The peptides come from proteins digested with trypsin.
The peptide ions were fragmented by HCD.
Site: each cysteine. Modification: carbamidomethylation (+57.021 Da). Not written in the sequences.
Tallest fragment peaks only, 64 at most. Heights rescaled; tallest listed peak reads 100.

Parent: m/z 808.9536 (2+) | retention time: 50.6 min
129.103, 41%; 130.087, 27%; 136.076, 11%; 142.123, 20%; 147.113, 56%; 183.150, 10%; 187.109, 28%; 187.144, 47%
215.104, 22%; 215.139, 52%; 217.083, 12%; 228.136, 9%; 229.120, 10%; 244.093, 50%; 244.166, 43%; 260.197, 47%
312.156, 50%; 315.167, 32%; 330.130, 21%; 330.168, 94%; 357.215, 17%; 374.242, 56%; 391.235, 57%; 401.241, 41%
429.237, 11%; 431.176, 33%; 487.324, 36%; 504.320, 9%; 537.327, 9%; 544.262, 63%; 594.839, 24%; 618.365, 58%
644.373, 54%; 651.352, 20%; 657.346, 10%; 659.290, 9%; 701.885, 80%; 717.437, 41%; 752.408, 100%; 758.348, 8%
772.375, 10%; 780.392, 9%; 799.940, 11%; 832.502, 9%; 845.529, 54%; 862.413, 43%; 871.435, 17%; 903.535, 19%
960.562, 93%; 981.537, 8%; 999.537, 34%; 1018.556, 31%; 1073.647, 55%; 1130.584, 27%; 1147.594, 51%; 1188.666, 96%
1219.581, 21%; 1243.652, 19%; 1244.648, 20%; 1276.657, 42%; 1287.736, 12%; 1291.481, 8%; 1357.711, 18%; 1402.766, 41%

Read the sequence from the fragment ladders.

The precursor sits at m/z 808.9536 with charge 2+, so the neutral mass is 1615.893 Da.

y ladder from the C-terminus, baseline water + proton = 19.018:
y1 147.113: +128.095 = K
y2 260.197: +113.084 = L/I
y3 374.242: +114.045 = N
y4 487.324: +113.082 = L/I
y5 618.365: +131.041 = M
y6 717.437: +99.072 = V
y7 845.529: +128.092 = K
y8 960.562: +115.033 = D
y9 1073.647: +113.085 = L/I
y10 1188.666: +115.019 = D
y11 1287.736: +99.070 = V
y12 1402.766: +115.030 = D
What is left from the last y ion to MH+: 214.13 = perhaps L/I + T (order unknown)

b ions read from the N-terminal end; the starting point is a proton (1.007):
b2 215.139: +214.132 = perhaps L/I + T (order unknown)
b3 330.168: +115.029 = D
b4 429.237: +99.069 = V
b5 544.262: +115.025 = D
b6 657.346: +113.084 = L/I
b7 772.375: +115.029 = D
b9 999.537: +227.162 = perhaps K + V (order unknown)
b10 1130.584: +131.047 = M
b11 1243.652: +113.068 = L/I
b12 1357.711: +114.059 = N
Taking water and the last b ion from MH+ leaves 241.18 = perhaps K + L/I (order unknown)

From these steps alone: [214.132 Da]DVDLDKVMLNLK. L is written for L/I.

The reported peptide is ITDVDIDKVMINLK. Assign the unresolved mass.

The gap of 214.132 is IT, calculated 214.132.
Its calculated mass is 1615.885 Da, and the precursor gives 1615.893.

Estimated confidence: 0.99
Annotated peaks: 129.103 (y1-H2O) | 130.087 (y1-NH3) | 147.113 (y1) | 187.109 (internal DV-CO) | 187.144 (a2) | 215.104 (internal DV) | 215.139 (b2) | 217.083 (internal TD) | 228.136 (internal IN) | 229.120 (internal DI) | 260.197 (y2) | 312.156 (b3-H2O) | 330.130 (internal DVD) | 330.168 (b3) | 357.215 (y3-NH3) | 374.242 (y3) | 401.241 (a4) | 429.237 (b4) | 431.176 (internal TDVD) | 487.324 (y4) | 537.327 (y9++) | 544.262 (b5) | 594.839 (y10++) | 618.365 (y5) | 644.373 (y11++) | 657.346 (b6) | 701.885 (y12++) | 717.437 (y6) | 752.408 (y13++) | 772.375 (b7) | 799.940 (precursor-H2O++) | 845.529 (y7) | 960.562 (y8) | 981.537 (b9-H2O) | 999.537 (b9) | 1073.647 (y9) | 1130.584 (b10) | 1188.666 (y10) | 1243.652 (b11) | 1244.648 (b11 isotope) | 1287.736 (y11) | 1357.711 (b12) | 1402.766 (y12)